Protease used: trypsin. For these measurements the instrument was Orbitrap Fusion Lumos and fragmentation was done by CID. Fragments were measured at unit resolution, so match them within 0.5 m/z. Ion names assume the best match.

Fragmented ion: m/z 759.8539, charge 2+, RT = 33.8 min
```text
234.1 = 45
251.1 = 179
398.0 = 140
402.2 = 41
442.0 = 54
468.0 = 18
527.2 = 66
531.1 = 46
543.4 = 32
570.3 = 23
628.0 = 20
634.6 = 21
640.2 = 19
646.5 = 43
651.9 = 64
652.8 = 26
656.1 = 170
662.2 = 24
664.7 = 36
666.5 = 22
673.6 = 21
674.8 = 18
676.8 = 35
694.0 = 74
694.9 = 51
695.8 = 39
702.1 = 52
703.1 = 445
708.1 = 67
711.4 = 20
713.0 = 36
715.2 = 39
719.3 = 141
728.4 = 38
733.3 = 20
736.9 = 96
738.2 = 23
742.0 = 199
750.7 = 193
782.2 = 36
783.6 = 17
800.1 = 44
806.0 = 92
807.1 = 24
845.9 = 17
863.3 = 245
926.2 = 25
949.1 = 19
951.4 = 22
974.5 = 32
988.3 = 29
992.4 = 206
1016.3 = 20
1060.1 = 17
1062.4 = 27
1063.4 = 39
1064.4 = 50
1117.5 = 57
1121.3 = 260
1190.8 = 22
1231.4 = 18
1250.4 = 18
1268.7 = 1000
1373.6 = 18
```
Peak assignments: {"251.1": "b2", "398.0": "b3", "402.2": "y3", "527.2": "b4", "531.1": "y4", "634.6": "y11++", "656.1": "b5", "662.2": "y5", "702.1": "y6-NH3", "703.1": "y12++", "713.0": "b6", "719.3": "y6", "750.7": "precursor-H2O++", "782.2": "b7-H2O", "800.1": "b7", "806.0": "y7", "807.1": "y7 isotope", "863.3": "y8", "988.3": "b9", "992.4": "y9", "1117.5": "b10", "1121.3": "y10", "1231.4": "b11", "1250.4": "y11-H2O", "1268.7": "y11"}
Putative peptide: IHFEEGSGMENLR [confident, 99%]
Modified residues: none
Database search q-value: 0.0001